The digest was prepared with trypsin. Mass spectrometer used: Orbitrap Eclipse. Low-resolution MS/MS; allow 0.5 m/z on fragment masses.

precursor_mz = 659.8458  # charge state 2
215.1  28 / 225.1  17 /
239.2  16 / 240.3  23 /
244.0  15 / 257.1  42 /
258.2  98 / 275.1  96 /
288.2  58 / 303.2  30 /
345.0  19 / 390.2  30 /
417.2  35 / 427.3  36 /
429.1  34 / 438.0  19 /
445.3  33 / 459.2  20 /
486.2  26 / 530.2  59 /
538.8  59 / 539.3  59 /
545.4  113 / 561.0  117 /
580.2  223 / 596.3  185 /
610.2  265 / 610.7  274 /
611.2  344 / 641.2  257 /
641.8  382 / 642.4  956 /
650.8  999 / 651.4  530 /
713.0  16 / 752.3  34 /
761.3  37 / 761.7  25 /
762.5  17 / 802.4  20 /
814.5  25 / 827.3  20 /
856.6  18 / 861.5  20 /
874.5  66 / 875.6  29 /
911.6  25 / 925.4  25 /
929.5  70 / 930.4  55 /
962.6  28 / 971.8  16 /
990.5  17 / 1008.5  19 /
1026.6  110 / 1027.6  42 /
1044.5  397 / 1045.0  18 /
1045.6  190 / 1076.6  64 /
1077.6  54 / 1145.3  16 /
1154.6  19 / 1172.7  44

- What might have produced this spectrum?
  EISDIKKDDQK
How sure: 99%
Alternatives: n/a

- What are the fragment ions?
  215.1	a2
257.1	y2-H2O
258.2	y2-NH3
275.1	y2
390.2	y3
417.2	a4
427.3	b4-H2O
445.3	b4
538.8	y9 2+
650.8	prec-H2O 2+
761.3	y6
814.5	b7
856.6	y7-H2O
874.5	y7
875.6	y7 iso1
911.6	b8-H2O
929.5	b8
1026.6	b9-H2O
1044.5	b9
1076.6	y9
1077.6	y9 iso1
1154.6	b10-H2O